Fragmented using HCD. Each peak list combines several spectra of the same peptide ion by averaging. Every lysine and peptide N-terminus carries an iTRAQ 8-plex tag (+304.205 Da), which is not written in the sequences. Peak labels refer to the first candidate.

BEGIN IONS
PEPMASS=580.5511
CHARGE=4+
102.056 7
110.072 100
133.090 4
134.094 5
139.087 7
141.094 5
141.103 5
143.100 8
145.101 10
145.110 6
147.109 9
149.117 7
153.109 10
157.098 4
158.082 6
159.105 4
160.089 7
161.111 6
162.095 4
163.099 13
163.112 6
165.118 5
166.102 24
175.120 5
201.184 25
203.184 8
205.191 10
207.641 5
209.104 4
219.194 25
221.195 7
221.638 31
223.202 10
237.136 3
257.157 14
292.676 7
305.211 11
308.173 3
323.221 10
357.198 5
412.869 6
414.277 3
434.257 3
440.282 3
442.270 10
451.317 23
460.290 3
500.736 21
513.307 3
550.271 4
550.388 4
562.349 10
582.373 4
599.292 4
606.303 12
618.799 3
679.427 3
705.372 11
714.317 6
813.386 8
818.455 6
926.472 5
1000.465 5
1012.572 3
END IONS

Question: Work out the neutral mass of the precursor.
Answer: 2318.175 Da [(m/z − 1.00728) × 4].

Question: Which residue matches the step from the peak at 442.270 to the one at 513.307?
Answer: Gap of 71.037 observed, consistent with residue mass 71.037 for alanine (A).

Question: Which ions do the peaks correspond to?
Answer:
| m/z | ion |
|---|---|
| 102.056 | imm. E |
| 110.072 | imm. H |
| 209.104 | int HA |
| 221.638 | b1^2 |
| 237.136 | int VH |
| 257.157 | b2^2 |
| 292.676 | b3^2 |
| 305.211 | cleaved tag |
| 308.173 | int VHA |
| 357.198 | b4^2 |
| 412.869 | b9^3 |
| 414.277 | a1 |
| 442.270 | b1 |
| 451.317 | y1 |
| 500.736 | b7^2 |
| 513.307 | b2 |
| 550.271 | b8^2 |
| 550.388 | y2 |
| 618.799 | b9^2 |
| 679.427 | y3 |
| 1000.465 | b7 |
| 1012.572 | y6 |

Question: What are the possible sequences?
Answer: {"HAAEN[+0.9840]GDVHAFADEVK": "near certain"}

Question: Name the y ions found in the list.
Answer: y1, y2, y3 and y6.

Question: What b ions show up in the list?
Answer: b1, b2, b3, b4, b7, b8 and b9.